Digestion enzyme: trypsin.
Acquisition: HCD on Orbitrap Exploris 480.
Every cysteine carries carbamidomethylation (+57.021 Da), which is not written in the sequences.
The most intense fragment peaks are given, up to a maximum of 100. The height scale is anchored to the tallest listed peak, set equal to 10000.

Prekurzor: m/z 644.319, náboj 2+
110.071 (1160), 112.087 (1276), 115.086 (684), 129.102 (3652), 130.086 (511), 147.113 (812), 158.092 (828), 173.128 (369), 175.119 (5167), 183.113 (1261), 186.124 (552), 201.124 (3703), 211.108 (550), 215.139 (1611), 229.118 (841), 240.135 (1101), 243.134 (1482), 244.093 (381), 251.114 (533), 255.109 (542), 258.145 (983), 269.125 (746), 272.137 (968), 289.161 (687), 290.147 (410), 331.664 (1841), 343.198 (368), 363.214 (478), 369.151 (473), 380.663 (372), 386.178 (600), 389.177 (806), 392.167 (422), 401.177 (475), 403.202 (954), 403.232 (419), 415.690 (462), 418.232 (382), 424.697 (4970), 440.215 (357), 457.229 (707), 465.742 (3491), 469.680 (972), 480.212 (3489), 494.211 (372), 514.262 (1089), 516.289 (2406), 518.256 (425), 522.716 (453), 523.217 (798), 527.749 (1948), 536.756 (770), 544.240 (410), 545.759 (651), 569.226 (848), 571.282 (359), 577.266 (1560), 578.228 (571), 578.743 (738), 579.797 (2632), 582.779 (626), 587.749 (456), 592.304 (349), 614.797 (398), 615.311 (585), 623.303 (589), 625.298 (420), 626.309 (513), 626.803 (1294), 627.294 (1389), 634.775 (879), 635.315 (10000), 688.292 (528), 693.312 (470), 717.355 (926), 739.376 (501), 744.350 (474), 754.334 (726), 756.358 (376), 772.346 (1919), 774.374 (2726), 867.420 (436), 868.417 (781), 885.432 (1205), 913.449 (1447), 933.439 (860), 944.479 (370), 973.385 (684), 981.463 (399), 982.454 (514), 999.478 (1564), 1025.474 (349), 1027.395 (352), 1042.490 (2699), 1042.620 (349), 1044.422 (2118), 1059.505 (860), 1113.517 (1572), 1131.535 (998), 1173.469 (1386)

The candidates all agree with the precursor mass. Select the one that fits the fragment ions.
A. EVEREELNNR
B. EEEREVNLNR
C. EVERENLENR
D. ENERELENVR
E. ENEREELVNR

Answer: A
b and y ions with a match: 13 for A, 8 for B, 10 for C, 5 for D and 6 for E.

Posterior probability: 99%
Assigned peaks: 112.087: immonium R-NH3; 158.092: y1-NH3; 175.119: y1; 201.124: a2; 211.108: b2-H2O; 215.139: EL-CO internal; 229.118: b2; 243.134: EL internal; 272.137: y2-NH3; 289.161: y2; 386.178: y3-NH3; 403.202: y3; 457.229: y7-NH3++; 465.742: y7++; 514.262: b4; 516.289: y4; 544.240: EREE internal; 571.282: y9-NH3++; 579.797: y9++; 625.298: b5-H2O; 635.315: prec-H2O++; 744.350: a6; 754.334: b6-H2O; 756.358: y6-H2O; 772.346: b6; 774.374: y6; 867.420: b7-H2O; 885.432: b7; 913.449: y7-NH3; 981.463: b8-H2O; 982.454: b8-NH3; 999.478: b8; 1042.490: y8-NH3; 1113.517: b9
Probable co-eluting peptide: KVDNLAQDGAQK/2 at m/z 643.84, with 147.113: y1; 343.198: b3; 403.232: y4; 518.256: y5; 717.355: y7; 944.479: y9; 1059.505: y10